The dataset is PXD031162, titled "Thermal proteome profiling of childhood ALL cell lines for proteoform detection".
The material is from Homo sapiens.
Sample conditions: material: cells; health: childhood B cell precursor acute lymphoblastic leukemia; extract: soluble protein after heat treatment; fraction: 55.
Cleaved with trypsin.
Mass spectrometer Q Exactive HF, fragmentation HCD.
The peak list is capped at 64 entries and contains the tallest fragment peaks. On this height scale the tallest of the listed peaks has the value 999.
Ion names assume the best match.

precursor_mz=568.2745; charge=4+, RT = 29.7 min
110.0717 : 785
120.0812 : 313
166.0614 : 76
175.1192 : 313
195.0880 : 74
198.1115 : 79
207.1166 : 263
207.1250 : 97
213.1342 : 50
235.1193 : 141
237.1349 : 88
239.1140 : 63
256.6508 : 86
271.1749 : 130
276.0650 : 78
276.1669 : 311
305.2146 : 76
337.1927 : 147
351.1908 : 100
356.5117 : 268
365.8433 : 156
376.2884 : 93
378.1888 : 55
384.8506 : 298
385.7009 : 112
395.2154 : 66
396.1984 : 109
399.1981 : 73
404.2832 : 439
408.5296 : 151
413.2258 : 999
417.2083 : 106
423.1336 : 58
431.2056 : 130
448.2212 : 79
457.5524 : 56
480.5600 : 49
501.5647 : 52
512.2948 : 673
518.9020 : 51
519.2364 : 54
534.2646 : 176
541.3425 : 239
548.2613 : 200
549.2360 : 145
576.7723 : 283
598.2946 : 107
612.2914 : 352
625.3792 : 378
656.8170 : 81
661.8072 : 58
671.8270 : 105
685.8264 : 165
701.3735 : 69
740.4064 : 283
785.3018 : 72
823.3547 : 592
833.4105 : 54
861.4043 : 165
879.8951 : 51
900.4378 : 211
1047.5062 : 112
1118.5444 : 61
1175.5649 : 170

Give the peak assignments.
m/z 175.1192: y1 +R
m/z 276.1669: y2 +T
m/z 413.2258: y3 +H
m/z 207.1166: y3++
m/z 512.2948: y4 +V
m/z 256.6508: y4++
m/z 625.3792: y5 +L
m/z 740.4064: y6 +D
m/z 900.4378: y7 +C(cam)
m/z 1047.5062: y8 +F
m/z 1118.5444: y9 +A
m/z 1175.5649: y10 +G
m/z 656.8170: y11++ +H
m/z 404.2832: b1 +(tmtpro)-V
m/z 541.3425: b2 +H
m/z 271.1749: b2++
m/z 701.3735: b3 +C(cam)
m/z 351.1908: b3++
m/z 861.4043: b4 +C(cam)
m/z 431.2056: b4++
m/z 548.2613: b6++ +PH
m/z 365.8433: b6+++
m/z 576.7723: b7++ +G
m/z 384.8506: b7+++
m/z 612.2914: b8++ +A
m/z 408.5296: b8+++
m/z 685.8264: b9++ +F
m/z 457.5524: b9+++
m/z 823.3547: b11++ +C(cam)D
m/z 549.2360: b11+++
m/z 879.8951: b12++ +L
m/z 395.2154: y3-H2O
m/z 396.1984: y3-NH3
m/z 198.1115: y3-H2O++
m/z 376.2884: a1
m/z 833.4105: a4
m/z 195.0880: HG internal
m/z 207.1250: PH-CO internal
m/z 235.1193: PH internal
m/z 237.1349: VH internal
m/z 239.1140: HT internal
m/z 276.0650: C(cam)D internal
m/z 423.1336: FC(cam)D internal
m/z 110.0717: imm. H
m/z 120.0812: imm. F
m/z 305.2146: intact tag

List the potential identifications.
(tmtpro)-VHC(cam)C(cam)PHGAFC(cam)DLVHTR
Estimated confidence: high, 99%

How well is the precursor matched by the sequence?
Calc. m/z 568.2730, error +2.7 ppm.